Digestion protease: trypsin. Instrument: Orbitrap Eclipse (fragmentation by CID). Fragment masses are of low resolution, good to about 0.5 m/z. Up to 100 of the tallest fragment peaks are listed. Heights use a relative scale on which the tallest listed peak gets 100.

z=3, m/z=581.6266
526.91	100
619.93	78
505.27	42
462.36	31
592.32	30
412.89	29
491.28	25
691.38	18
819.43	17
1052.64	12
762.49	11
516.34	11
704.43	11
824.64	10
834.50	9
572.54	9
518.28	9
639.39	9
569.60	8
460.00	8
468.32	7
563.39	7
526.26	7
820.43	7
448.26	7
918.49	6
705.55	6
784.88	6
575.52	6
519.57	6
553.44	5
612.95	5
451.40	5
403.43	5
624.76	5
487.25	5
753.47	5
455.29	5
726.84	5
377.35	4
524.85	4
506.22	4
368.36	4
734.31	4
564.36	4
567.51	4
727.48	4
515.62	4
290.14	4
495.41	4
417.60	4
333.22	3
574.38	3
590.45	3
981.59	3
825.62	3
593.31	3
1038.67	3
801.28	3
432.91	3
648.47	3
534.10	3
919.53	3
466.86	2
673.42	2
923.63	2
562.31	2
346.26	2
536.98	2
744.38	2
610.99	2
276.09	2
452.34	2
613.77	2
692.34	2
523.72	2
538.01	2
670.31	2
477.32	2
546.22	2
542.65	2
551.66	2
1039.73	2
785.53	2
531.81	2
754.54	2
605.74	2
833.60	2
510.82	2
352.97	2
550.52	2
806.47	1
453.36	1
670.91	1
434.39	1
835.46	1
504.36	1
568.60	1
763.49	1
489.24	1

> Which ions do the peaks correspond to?
y_3	333.22
y_7^2	346.26
y_4	448.26
y_9^2	455.29
y_5-H2O	487.25
b_5^2	491.28
y_5	505.27
y_5 iso1	506.22
b_2-NH3	516.34
b_6^2	526.91
y_6	592.32
y_6 iso1	593.31
b_8^2	619.93
b_9-H2O^2	639.39
y_7	691.38
y_7 iso1	692.34
y_8	762.49
y_8 iso1	763.49
b_4	834.50
b_4 iso1	835.46
b_5	981.59
b_6	1052.64

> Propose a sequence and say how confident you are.
[TMTpro]-DLDWFAVSGDGTR (99%)

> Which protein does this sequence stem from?
Tricorn protease homolog (DEJ46_23645, A0A5P2AVR4), residues 680 to 692 (not unique: other genes encoding it, 1).